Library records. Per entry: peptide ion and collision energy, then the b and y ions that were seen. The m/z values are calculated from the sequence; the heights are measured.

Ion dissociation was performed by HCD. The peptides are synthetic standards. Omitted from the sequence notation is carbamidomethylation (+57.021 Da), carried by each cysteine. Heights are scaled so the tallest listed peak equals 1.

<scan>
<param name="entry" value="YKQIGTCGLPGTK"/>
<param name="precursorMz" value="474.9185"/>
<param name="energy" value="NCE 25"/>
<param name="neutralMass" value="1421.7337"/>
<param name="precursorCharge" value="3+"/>
<mass>147.113 201.621 248.160 258.163 292.166 305.182 346.192 366.689 402.235 417.213 420.224 426.208 445.724 454.718 511.260 515.319 533.308 572.340 590.330 630.342 691.377 732.371 833.419 890.440 908.429 1003.524 1021.514</mass>
<rel>0.06 0.19 0.04 0.02 0.09 0.05 0.03 0.28 1.00 0.11 0.08 0.02 0.06 0.02 0.01 0.06 0.11 0.64 0.08 0.21 0.07 0.36 0.04 0.05 0.10 0.02 0.02</rel>
<ann>"y1" "y4++" "y2" "y5++" "b2" "y3" "b6++" "y7++" "y4" "y8++" "b3" "b7++" "y9++" "b8++" "b9++" "y5" "b4" "y6" "b5" "y12++" "b6" "y7" "y8" "y9" "b8" "y10" "b9"</ann>
</scan>

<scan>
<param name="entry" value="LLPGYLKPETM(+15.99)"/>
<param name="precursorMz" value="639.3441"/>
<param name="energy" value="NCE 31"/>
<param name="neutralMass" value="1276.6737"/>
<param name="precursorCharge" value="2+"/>
<mass>166.053 227.175 267.101 493.196 526.260 582.802 621.291 734.375 897.439 954.460 1051.513</mass>
<rel>0.07 0.06 0.07 0.20 1.00 0.02 0.09 0.07 0.06 0.12 0.09</rel>
<ann>"y1" "b2" "y2" "y4" "y9++" "y10++" "y5" "y6" "y7" "y8" "y9"</ann>
</scan>

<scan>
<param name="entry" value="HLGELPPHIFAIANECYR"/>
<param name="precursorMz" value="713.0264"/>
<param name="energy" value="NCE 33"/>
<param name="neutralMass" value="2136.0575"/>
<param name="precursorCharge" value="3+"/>
<mass>175.119 251.150 308.172 324.179 338.182 372.706 437.214 441.235 497.777 498.213 550.298 571.311 606.830 627.255 647.351 663.372 697.338 741.298 744.404 745.864 755.912 794.390 812.336 881.463 925.420 943.965 994.547 996.457 1000.507 1143.525 1256.609 1393.668 1490.721 1587.774</mass>
<rel>0.08 0.58 0.02 0.35 0.03 0.05 0.13 1.00 0.29 0.06 0.63 0.16 0.20 0.03 0.12 0.06 0.08 0.17 0.31 0.05 0.01 0.55 0.40 0.12 0.33 0.15 0.01 0.44 0.05 0.89 0.31 0.07 0.09 0.03</rel>
<ann>"y1" "b2" "b3" "b6++" "y2" "b7++" "b4" "b8++" "b9++" "y3" "b5" "b10++" "b11++" "y4" "b6" "b12++" "y11++" "y5" "b7" "y12++" "b14++" "y13++" "y6" "b8" "y7" "y16++" "b9" "y8" "y17++" "y9" "y10" "y11" "y12" "y13"</ann>
</scan>

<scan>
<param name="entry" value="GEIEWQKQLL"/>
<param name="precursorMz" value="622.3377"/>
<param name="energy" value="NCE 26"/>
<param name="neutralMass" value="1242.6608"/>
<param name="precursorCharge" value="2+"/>
<mass>132.102 187.071 245.186 300.155 373.245 408.242 429.198 436.219 500.248 501.340 529.306 556.790 615.277 629.398 743.336 815.477 871.431 944.520 999.489 1057.604 1112.573</mass>
<rel>0.23 0.36 0.44 0.36 0.05 0.04 0.29 0.05 0.36 0.30 0.11 0.20 0.15 0.23 0.17 0.60 0.20 0.38 1.00 0.11 0.30</rel>
<ann>"y1" "b2" "y2" "b3" "y3" "y6++" "b4" "b7++" "b8++" "y4" "y8++" "b9++" "b5" "y5" "b6" "y6" "b7" "y7" "b8" "y8" "b9"</ann>
</scan>

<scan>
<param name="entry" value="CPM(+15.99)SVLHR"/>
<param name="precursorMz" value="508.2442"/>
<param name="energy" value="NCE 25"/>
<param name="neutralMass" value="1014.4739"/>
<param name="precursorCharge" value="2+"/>
<mass>175.119 258.091 312.178 379.703 405.126 425.262 428.229 492.158 524.330 591.227 611.362 704.311 758.398 841.370</mass>
<rel>0.35 0.18 0.27 0.54 0.11 0.46 1.00 0.03 0.17 0.05 0.43 0.09 0.31 0.11</rel>
<ann>"y1" "b2" "y2" "y6++" "b3" "y3" "y7++" "b4" "y4" "b5" "y5" "b6" "y6" "b7"</ann>
</scan>

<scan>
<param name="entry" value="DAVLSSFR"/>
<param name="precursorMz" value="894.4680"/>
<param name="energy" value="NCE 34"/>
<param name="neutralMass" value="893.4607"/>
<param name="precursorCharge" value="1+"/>
<mass>175.119 187.071 286.140 322.187 399.224 409.219 486.256 496.251 779.441</mass>
<rel>0.58 0.17 0.50 0.06 0.17 0.06 0.06 0.05 1.00</rel>
<ann>"y1" "b2" "b3" "y2" "b4" "y3" "b5" "y4" "y7"</ann>
</scan>